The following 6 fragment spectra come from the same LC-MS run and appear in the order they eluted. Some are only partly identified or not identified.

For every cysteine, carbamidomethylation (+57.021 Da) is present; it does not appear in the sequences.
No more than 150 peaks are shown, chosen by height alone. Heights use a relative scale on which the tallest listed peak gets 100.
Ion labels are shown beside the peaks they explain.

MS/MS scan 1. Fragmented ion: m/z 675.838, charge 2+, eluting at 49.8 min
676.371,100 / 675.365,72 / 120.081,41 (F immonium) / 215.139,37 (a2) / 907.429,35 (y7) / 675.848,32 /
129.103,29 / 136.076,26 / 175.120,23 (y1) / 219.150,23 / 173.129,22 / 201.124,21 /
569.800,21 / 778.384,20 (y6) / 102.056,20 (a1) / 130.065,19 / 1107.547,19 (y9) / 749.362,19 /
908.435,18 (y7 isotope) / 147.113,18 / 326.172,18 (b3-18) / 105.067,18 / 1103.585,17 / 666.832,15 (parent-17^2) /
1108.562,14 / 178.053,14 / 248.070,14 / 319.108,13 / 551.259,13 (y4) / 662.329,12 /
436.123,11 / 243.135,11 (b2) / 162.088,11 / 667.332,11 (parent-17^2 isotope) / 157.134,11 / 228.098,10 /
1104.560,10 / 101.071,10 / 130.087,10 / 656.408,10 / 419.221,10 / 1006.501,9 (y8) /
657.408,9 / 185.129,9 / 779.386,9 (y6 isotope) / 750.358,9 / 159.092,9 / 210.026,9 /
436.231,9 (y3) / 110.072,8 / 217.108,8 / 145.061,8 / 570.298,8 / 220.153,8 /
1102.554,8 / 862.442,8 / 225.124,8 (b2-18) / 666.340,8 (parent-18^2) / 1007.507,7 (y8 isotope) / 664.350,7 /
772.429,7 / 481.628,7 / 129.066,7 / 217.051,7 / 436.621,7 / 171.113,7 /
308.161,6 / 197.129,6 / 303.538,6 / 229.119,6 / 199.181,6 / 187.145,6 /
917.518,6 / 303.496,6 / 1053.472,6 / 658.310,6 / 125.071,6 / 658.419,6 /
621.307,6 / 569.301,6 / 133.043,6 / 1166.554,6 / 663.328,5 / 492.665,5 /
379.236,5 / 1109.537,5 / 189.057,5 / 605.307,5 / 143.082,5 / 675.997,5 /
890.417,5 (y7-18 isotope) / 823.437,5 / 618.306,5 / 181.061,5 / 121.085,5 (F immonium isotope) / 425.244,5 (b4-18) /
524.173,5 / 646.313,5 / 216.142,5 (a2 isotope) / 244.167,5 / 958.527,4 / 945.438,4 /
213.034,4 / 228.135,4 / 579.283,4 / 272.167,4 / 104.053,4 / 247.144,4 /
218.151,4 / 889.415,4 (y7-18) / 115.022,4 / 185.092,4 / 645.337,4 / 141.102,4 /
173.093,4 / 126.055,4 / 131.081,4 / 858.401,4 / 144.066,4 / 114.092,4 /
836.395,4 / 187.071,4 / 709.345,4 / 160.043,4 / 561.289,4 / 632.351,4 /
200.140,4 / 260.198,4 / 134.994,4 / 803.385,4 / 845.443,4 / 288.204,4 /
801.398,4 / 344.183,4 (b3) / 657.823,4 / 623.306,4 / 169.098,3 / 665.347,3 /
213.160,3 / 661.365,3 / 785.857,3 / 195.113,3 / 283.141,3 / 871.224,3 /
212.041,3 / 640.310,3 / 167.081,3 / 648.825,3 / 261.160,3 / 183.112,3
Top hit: EITVENIDNFR at M+1 (confidence 0.99)
Theoretical neutral mass: 1348.6623 Da
Residues whose order the peaks leave open: E1-I2, N6-I7, N9-F10

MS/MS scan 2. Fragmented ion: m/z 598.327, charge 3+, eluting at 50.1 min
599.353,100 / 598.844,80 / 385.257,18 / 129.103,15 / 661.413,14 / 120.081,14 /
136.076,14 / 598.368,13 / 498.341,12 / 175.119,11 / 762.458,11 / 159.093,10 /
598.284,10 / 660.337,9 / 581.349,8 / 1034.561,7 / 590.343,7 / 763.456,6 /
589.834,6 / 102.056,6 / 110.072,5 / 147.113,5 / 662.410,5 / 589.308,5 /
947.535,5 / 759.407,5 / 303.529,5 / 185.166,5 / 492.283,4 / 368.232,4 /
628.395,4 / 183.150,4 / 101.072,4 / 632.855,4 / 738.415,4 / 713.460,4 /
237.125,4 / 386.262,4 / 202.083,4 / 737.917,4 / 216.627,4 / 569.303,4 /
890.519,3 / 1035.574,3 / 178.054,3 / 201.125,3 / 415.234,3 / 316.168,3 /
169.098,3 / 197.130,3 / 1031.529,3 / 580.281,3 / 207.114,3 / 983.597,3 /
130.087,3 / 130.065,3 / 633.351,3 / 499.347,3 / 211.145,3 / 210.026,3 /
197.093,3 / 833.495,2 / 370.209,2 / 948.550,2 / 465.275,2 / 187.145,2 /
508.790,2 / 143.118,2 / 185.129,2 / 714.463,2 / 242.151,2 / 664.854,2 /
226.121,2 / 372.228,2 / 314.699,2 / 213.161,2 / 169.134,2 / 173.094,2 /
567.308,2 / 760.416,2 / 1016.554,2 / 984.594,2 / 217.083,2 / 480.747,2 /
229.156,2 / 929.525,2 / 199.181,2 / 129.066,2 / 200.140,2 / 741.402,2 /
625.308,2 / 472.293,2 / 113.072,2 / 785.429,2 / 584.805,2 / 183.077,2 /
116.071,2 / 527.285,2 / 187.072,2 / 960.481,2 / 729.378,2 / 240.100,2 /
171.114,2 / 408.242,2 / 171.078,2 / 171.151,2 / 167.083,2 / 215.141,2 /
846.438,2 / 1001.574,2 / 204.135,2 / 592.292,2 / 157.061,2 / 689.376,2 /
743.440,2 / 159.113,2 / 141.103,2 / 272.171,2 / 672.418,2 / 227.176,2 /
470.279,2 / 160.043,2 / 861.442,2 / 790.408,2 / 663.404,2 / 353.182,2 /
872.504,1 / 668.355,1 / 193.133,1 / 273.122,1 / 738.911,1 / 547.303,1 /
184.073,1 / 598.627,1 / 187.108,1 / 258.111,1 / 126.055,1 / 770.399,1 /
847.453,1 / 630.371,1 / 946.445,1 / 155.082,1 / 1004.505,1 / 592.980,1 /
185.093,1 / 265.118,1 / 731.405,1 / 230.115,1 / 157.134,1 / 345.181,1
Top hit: not identified

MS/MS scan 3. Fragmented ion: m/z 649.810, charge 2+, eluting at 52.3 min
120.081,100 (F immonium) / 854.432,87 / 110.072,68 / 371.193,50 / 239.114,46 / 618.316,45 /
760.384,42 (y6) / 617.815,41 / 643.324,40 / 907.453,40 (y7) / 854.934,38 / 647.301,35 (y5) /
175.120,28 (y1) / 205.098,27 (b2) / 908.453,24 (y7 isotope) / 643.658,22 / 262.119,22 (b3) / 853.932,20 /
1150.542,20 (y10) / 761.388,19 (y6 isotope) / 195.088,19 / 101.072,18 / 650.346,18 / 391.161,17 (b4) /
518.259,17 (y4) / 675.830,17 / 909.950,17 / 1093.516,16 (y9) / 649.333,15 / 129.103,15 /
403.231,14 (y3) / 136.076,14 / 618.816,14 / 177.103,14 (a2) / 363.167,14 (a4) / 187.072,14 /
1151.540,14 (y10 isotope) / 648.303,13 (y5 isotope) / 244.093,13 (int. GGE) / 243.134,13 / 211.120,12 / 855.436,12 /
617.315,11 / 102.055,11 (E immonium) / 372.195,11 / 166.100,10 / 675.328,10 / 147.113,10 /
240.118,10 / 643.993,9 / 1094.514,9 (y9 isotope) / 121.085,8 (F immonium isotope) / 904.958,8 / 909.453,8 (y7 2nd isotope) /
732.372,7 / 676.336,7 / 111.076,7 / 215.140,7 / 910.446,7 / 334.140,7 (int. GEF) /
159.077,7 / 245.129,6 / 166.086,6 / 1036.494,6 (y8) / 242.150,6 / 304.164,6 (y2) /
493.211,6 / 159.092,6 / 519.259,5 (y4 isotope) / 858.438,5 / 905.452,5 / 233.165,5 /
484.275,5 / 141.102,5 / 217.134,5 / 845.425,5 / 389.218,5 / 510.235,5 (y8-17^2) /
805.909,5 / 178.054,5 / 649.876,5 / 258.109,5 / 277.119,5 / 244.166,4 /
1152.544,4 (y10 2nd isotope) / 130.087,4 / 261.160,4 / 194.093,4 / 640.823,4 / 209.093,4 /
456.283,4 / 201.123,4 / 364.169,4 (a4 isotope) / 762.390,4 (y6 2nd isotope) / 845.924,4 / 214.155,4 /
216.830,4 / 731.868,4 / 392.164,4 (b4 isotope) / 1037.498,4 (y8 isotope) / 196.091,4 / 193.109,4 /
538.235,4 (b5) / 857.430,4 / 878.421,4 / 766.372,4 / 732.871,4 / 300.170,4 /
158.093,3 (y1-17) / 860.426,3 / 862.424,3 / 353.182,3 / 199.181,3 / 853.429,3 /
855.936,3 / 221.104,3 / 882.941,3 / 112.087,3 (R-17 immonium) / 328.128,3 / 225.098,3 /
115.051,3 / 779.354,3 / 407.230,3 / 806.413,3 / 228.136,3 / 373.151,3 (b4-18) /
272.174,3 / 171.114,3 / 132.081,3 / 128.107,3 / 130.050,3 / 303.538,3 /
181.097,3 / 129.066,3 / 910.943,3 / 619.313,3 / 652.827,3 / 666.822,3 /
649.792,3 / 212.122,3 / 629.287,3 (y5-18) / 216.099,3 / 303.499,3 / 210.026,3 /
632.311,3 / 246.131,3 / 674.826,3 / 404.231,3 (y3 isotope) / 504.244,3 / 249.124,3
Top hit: FGGEFLEDVER at M+1 (confidence 0.99)
Theoretical neutral mass: 1296.5986 Da
Residues whose order the peaks leave open: none

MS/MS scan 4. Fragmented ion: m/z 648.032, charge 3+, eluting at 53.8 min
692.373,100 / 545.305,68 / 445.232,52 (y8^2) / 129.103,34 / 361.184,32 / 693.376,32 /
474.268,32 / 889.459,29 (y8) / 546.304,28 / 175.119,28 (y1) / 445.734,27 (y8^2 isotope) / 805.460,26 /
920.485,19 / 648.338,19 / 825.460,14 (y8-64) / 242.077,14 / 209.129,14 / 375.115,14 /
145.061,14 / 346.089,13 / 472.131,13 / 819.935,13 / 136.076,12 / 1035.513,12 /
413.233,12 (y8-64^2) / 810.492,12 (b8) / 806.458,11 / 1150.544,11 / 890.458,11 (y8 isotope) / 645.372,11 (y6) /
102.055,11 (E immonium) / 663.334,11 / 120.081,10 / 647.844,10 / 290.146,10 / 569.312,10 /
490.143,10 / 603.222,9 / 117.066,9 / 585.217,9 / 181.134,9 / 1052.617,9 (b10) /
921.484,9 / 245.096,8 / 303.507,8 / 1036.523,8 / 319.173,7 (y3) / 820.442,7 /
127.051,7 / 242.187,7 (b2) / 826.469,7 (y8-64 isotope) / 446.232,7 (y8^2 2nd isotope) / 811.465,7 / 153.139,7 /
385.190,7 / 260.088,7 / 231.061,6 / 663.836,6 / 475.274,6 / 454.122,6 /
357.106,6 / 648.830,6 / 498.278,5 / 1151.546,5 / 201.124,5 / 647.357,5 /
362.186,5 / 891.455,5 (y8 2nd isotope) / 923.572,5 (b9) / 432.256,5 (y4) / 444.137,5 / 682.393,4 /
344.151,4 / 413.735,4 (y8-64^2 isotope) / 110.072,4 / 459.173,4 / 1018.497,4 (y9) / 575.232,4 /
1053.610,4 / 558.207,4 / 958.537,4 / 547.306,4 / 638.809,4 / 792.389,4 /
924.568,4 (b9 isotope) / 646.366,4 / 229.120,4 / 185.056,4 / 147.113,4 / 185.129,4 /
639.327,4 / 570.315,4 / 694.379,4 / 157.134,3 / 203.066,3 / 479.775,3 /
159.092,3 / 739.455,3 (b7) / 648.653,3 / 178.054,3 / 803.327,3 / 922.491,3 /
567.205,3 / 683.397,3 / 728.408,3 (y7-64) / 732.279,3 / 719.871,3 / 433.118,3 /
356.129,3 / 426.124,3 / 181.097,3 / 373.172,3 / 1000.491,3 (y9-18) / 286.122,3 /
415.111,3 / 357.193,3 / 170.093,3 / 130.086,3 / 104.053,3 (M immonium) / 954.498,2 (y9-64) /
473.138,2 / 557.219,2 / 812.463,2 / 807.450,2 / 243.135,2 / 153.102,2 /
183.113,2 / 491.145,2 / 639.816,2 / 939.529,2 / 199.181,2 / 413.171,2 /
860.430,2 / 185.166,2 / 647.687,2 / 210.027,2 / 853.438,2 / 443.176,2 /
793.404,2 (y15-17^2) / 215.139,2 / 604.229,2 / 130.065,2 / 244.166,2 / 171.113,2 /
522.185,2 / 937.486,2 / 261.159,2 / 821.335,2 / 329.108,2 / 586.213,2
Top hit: LKPGMVLAIEPM[Oxidation]VNLGSR at M+1 (confidence 0.98)
Theoretical neutral mass: 1940.0587 Da
Residues whose order the peaks leave open: L1-K2, P3-L7, P11-M12, V13-N14, G16-S17

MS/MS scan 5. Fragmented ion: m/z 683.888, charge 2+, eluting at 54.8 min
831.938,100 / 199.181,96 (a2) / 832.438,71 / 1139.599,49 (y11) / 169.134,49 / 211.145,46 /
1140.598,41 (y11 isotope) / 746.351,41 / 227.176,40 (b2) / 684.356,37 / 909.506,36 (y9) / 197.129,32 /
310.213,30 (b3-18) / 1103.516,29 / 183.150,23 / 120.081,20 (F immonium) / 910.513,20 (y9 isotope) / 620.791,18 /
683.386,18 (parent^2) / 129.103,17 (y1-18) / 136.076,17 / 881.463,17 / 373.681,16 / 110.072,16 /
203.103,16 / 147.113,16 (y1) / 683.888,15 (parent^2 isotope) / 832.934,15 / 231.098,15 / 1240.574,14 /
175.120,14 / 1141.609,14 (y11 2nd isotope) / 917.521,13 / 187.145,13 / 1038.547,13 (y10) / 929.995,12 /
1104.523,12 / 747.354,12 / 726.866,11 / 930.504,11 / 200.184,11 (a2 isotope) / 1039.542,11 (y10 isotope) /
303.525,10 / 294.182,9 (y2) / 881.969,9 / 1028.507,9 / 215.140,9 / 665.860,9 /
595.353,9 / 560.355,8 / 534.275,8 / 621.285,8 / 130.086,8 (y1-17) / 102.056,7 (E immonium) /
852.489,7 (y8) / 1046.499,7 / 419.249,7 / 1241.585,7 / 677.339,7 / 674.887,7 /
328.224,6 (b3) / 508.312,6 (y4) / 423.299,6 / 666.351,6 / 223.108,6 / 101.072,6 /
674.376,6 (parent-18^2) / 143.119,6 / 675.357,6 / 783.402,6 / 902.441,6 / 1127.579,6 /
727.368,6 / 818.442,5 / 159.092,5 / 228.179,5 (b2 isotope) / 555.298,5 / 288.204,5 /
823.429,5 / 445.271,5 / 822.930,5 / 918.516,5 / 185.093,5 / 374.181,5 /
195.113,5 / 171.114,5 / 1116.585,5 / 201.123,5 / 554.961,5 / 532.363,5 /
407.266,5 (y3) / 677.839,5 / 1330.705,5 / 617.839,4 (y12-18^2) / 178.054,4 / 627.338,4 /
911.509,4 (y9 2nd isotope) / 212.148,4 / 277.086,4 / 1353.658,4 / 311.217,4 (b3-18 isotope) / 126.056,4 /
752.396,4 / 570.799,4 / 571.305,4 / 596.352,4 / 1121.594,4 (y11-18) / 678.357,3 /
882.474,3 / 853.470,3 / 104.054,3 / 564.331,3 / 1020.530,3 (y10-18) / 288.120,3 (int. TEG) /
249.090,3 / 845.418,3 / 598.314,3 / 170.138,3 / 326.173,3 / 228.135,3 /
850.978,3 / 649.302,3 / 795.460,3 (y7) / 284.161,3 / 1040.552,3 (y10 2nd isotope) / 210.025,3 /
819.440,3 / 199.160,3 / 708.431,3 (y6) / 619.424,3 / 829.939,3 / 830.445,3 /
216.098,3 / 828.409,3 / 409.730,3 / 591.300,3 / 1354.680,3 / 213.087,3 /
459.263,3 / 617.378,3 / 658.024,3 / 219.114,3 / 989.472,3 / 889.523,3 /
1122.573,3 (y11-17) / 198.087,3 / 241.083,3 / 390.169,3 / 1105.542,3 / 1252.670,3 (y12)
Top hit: IITEGGSISTLFK at M+1 (confidence 0.99)
Theoretical neutral mass: 1364.7551 Da
Residues whose order the peaks leave open: I8-S9

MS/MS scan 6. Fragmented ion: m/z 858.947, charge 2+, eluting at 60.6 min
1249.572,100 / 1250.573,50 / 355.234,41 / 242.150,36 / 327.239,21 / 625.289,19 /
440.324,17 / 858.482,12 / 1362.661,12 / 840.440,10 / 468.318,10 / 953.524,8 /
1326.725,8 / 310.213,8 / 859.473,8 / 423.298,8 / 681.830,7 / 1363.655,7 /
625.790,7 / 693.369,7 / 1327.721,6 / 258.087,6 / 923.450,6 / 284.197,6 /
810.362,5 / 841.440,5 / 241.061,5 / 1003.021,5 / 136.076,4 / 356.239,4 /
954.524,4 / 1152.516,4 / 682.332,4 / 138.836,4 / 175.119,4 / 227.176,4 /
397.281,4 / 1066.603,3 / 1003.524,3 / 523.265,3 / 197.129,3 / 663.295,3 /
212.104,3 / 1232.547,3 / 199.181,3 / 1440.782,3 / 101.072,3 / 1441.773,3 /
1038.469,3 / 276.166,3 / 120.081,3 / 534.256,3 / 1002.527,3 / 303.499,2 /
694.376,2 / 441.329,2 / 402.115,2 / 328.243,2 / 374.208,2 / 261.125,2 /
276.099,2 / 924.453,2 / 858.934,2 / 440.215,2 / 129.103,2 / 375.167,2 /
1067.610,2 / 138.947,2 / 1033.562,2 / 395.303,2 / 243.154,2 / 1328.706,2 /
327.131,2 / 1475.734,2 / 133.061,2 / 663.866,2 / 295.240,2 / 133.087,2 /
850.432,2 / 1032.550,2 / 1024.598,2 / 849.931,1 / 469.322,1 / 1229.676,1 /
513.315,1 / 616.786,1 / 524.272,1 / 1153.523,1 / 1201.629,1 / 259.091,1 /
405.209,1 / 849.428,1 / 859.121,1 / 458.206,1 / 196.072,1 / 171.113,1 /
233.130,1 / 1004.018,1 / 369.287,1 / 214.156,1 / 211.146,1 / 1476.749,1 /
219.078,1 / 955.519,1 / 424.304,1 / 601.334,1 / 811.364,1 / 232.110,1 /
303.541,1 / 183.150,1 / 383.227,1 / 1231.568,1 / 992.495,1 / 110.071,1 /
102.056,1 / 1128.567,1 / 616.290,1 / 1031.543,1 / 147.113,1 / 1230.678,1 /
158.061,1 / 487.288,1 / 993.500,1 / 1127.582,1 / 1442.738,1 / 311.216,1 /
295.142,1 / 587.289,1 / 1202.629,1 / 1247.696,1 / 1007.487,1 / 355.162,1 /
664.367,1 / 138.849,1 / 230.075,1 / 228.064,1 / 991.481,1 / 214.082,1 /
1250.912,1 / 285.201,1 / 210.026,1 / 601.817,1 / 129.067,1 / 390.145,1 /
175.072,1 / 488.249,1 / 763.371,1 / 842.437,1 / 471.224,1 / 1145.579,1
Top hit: unknown

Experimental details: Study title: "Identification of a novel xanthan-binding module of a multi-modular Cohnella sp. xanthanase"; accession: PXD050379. Organism of origin: Cohnella sp. Culture supernatants in LDS buffer, short NuPAGE run, in-gel trypsin digestion; nanoLC C18 110 min gradient on Q Exactive HF-X, positive DDA HCD; MaxQuant LFQ. Sample conditions: strain: 56 VKM B-36720; genome: JAZDQE000000000; material: culture supernatant (secretome); extract: in-gel tryptic digest. Proteins were proteolysed with trypsin. Note that fragmentation was by HCD.